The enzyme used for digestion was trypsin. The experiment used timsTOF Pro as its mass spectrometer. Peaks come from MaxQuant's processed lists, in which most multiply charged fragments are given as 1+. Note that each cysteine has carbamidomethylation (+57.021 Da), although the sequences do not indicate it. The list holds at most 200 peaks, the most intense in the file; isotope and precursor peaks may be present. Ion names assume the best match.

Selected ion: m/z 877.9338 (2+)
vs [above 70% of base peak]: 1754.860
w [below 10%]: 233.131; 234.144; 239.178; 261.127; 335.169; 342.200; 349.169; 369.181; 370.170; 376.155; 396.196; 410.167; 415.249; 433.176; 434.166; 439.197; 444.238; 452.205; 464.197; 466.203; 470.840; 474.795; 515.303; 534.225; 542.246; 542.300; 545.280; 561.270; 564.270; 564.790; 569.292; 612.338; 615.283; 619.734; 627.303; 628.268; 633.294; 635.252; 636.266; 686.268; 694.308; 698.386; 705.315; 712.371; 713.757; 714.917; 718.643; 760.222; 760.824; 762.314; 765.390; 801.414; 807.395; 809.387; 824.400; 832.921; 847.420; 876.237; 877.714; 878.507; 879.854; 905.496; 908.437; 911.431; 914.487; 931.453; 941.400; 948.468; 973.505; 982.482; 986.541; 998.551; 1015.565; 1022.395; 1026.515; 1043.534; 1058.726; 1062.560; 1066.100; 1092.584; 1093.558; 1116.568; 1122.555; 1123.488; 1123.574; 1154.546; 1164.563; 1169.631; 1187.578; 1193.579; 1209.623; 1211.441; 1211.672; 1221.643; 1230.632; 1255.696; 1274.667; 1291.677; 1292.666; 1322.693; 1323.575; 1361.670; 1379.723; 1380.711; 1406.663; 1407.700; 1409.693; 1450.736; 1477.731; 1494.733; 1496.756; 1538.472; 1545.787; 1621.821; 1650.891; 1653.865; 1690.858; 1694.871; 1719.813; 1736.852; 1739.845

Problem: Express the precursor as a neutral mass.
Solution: The m/z less the proton mass (1.00728), all multiplied by 2, is 1753.853 Da.

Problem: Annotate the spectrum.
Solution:
234.144: y2
349.169: y3
464.197: y4
694.308: y6
807.395: y7
908.437: y8
1221.643: y10
1322.693: y11
1379.723: y12
1494.733: y13
261.127: b2
376.155: b3
433.176: b4
534.225: b5
633.294: b6
847.420: b7
948.468: b8
1291.677: b11
1477.731: y13-17
569.292: b6-64
615.283: b6-18
931.453: b8-17
1043.534: b9-18
233.131: a2
1754.860: p

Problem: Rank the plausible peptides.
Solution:
1. M[+15.9949]LDGTVK[+86.0368]TIMVDDSK (confidence 90%)

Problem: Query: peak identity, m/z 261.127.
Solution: The peak at m/z 261.127 is the ion b2, which here means the first 2 residues (ML), charge 1+.

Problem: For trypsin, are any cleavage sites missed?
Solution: None present.